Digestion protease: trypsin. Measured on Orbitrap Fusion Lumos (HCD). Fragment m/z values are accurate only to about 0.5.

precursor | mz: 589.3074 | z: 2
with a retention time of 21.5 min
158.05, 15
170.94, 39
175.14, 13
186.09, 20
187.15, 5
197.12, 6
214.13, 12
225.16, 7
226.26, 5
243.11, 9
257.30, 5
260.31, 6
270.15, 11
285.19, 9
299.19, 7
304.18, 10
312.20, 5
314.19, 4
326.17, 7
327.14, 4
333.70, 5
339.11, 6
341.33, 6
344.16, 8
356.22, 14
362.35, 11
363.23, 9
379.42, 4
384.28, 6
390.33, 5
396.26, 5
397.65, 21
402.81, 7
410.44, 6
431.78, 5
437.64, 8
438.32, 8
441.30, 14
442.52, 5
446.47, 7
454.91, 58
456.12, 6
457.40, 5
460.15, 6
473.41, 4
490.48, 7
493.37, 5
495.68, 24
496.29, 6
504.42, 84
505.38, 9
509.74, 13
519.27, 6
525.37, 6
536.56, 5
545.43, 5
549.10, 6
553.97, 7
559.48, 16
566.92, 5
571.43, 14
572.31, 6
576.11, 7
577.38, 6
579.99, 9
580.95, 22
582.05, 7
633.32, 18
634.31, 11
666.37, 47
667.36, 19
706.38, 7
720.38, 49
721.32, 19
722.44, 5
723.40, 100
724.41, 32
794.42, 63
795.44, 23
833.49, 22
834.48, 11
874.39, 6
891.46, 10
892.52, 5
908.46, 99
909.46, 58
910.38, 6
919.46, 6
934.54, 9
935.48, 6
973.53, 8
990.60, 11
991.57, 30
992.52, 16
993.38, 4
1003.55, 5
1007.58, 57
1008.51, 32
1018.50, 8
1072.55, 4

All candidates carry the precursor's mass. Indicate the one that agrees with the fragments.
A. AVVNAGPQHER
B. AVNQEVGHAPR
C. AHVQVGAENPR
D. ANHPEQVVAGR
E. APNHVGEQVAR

AVVNAGPQHER, option A.

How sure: 99%
Peak assignments:
158.05	y1-NH3
175.14	y1
270.15	b3
304.18	y2
333.70	y5^2+
356.22	a4
362.35	y6^2+
384.28	b4
397.65	y7^2+
438.32	b5-NH3
441.30	y3
454.91	y8^2+
504.42	y9^2+
666.37	y5
667.36	y5 M+1
706.38	y6-NH3
720.38	b8-NH3
721.32	b8-NH3 M+1
723.40	y6
724.41	y6 M+1
794.42	y7
795.44	y7 M+1
874.39	b9
891.46	y8-NH3
892.52	y8-NH3 M+1
908.46	y8
909.46	y8 M+1
1003.55	b10
1007.58	y9
1008.51	y9 M+1